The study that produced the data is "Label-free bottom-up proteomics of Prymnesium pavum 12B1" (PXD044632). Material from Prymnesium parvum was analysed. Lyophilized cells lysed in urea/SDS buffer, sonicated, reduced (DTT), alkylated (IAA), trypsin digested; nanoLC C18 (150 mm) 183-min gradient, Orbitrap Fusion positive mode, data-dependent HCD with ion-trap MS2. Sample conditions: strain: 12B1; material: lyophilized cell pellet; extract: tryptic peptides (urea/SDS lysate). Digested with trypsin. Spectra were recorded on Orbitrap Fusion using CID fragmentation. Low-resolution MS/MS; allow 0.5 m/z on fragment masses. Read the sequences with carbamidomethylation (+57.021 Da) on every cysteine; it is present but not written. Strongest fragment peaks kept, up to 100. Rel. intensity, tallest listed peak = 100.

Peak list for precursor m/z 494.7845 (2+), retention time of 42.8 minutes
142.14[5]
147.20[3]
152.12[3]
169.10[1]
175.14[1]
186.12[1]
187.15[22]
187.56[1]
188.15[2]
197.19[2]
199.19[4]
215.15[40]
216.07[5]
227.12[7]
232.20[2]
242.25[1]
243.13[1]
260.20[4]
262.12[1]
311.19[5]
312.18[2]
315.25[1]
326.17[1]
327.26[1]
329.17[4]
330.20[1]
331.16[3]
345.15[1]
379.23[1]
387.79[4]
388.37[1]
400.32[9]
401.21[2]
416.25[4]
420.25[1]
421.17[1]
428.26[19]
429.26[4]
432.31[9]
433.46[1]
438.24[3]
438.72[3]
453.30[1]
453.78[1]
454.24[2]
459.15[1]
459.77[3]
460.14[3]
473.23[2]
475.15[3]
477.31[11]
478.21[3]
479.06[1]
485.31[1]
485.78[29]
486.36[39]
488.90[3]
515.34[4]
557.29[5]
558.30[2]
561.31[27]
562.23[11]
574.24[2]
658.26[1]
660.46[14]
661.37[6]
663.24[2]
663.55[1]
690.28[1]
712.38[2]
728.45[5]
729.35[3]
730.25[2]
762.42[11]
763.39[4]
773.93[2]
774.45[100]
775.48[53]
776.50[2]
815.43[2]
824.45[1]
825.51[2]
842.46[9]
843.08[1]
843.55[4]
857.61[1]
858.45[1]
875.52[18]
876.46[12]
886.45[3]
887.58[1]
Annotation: 147.20 [y1], 187.15 [a2], 197.19 [b2-H2O], 215.15 [b2], 260.20 [y2], 311.19 [b3-H2O], 329.17 [b3], 331.16 [y3], 387.79 [y7^2], 400.32 [a4], 428.26 [b4], 429.26 [b4 13C], 432.31 [y4], 433.46 [y4 13C], 438.24 [y8^2], 485.78 [prec-H2O^2], 557.29 [b5], 558.30 [b5 13C], 561.31 [y5], 562.23 [y5 13C], 660.46 [y6], 661.37 [y6 13C], 729.35 [b7], 774.45 [y7], 775.48 [y7 13C], 842.46 [b8], 875.52 [y8], 876.46 [y8 13C]
First choice: ITNVETAIK, probability 99%
Calculated mass: 987.5601 Da
Backbone bonds with an ion: 8 of 8
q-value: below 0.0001
Measured neutral mass: 987.554 Da
Stretches of unproven order: none